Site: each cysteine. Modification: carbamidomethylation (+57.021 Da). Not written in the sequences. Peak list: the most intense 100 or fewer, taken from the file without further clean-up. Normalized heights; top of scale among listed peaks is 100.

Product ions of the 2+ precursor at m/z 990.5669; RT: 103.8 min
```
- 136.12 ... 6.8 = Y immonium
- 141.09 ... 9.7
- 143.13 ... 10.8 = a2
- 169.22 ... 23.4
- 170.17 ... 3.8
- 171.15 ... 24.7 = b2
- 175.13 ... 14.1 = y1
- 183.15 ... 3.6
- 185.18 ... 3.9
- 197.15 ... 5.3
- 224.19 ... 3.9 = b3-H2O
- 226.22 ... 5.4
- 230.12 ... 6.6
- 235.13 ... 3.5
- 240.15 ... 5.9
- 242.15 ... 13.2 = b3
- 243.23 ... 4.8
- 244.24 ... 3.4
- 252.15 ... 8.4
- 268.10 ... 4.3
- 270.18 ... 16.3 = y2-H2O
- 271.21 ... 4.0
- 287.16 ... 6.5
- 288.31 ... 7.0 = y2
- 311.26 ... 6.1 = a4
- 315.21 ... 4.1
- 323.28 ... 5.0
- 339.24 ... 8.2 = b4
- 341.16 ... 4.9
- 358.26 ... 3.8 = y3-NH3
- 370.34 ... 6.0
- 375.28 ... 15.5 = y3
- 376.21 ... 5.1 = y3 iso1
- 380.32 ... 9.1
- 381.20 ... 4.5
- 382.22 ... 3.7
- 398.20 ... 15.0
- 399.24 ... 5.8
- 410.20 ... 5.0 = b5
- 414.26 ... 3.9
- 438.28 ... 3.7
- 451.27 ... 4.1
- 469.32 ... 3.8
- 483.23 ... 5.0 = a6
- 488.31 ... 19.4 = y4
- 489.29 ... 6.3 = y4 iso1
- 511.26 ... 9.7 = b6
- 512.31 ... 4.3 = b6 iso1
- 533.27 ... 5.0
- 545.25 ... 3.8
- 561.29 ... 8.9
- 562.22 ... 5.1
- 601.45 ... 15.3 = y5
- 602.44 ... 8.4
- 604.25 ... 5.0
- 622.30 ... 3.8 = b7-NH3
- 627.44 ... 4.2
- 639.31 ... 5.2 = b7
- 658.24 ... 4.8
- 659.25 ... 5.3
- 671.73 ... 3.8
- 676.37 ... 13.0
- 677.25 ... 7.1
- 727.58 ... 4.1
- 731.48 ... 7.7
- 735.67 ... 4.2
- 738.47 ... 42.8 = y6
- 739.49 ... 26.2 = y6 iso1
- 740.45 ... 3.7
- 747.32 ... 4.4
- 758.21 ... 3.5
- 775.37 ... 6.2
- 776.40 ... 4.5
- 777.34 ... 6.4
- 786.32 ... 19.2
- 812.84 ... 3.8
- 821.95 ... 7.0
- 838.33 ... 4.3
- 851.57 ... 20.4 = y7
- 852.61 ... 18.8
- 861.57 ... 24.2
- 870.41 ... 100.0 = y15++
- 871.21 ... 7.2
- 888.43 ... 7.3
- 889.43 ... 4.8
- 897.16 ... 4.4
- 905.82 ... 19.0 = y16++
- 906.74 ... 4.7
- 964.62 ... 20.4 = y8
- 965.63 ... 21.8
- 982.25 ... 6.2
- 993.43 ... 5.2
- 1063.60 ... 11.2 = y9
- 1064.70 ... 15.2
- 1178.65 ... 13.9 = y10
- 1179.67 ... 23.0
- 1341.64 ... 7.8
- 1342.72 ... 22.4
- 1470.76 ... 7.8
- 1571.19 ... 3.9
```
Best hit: GLAPATQYDVLIHILSLR, 0.99
Explained intensity: 47%
Bond coverage: 16 of 17
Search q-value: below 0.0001
Order not shown by the fragments: G1-L2

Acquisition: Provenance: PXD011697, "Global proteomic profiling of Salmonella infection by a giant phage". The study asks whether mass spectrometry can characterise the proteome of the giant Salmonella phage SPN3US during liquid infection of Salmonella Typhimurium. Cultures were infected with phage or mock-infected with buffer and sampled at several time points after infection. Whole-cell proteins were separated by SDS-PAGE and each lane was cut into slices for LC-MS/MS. Conditions of this sample: organism: Salmonella enterica serovar Typhimurium; material: cells; medium: M9CA medium with glucose. The proteins underwent trypsin digestion. Measured on Orbitrap Fusion Lumos. Fragment m/z values are accurate only to about 0.5.